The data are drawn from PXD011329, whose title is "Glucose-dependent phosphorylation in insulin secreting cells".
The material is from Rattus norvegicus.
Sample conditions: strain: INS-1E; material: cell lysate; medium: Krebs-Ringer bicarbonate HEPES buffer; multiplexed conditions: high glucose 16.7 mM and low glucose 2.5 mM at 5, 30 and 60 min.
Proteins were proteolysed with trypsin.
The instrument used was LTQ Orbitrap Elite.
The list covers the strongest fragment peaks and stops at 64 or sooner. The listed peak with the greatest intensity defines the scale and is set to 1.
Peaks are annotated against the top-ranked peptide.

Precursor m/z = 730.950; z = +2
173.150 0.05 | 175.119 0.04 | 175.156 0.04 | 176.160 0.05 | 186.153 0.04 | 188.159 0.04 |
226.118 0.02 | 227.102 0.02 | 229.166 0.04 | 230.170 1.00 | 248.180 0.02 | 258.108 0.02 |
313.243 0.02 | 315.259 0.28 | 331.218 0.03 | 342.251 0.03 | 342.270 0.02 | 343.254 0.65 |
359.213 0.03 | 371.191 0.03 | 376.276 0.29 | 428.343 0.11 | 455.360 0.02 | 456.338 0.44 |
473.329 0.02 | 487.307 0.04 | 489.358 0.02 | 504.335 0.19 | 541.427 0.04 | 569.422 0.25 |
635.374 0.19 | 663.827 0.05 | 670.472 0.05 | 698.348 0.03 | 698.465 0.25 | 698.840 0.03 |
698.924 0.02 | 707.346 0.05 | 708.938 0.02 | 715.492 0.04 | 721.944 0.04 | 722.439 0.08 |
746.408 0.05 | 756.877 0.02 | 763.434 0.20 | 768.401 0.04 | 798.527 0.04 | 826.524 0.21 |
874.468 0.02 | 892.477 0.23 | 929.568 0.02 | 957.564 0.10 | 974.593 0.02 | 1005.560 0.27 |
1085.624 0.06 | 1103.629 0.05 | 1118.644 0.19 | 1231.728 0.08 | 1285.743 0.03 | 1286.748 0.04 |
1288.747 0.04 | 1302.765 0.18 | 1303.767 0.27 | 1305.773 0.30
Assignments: y1 +K(tmt) 376.276, y2 +Q 504.335, y3 +M 635.374, y4 +Q 763.434, y5 +E 892.477, y6 +L 1005.560, y7 +I 1118.644, b1 +(tmt)-L 343.254, b2 +I 456.338, b3 +L 569.422, b4 +E 698.465, b5 +Q 826.524, b6 +M 957.564, b7 +Q 1085.624, y2-NH3 487.307, y4-NH3 746.408, y5-H2O 874.468, a1 315.259, a2 428.343, a3 541.427, a4 670.472, a5 798.527, a6 929.568, prec-H2O++ 721.944, prec-NH3++ 722.439, internal EQ 258.108, internal LEQ 371.191, intact tag 230.170
Peptide: (tmt)-LILEQMQK(tmt) [very strong]
PTMs: a TMT 6/10/11-plex tag on the N-terminus and a TMT 6/10/11-plex tag on K8
Elemental formula: C60[13C]8H119N13[15N]2O17S
Matched intensity: 74%
Bond coverage: 7 of 7
Protein: Stress-induced-phosphoprotein 1 (Stip1, O35814)
Location: 506-513
Organism: Rattus norvegicus
Neutral mass: 1459.885 Da